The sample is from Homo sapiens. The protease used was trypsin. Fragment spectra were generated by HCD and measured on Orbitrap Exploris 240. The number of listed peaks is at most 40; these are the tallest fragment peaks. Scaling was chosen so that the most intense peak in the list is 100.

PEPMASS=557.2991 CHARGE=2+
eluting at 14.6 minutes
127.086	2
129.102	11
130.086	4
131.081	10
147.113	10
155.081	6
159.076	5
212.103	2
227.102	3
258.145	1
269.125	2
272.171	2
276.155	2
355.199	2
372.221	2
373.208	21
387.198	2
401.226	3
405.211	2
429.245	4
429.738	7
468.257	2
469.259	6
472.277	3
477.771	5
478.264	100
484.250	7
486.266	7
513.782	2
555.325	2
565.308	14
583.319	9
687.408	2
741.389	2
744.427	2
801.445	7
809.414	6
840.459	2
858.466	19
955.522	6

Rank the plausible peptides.
ASPSLERPEK
Confidence: 95%

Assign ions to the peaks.
y1-H2O+: 129.102
y1-NH3+: 130.086
a2+: 131.081
y1+: 147.113
b2+: 159.076
internal PE: 227.102
y2-H2O+: 258.145
y2+: 276.155
y3-H2O+: 355.199
y3+: 373.208
y7++: 429.738
y8-H2O++: 469.259
y8++: 478.264
b9++: 484.250
internal SLER: 486.266
internal PSLER: 583.319
b7+: 741.389
y7-H2O+: 840.459
y7+: 858.466
y8+: 955.522

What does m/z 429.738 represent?
Ion: y7++. m/z: 429.738. Corresponds to the last 7 residues (SLERPEK), charge 2+.

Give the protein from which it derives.
KRR1 small subunit processome component homolog (KRR1, Q13601), residues 2 to 11.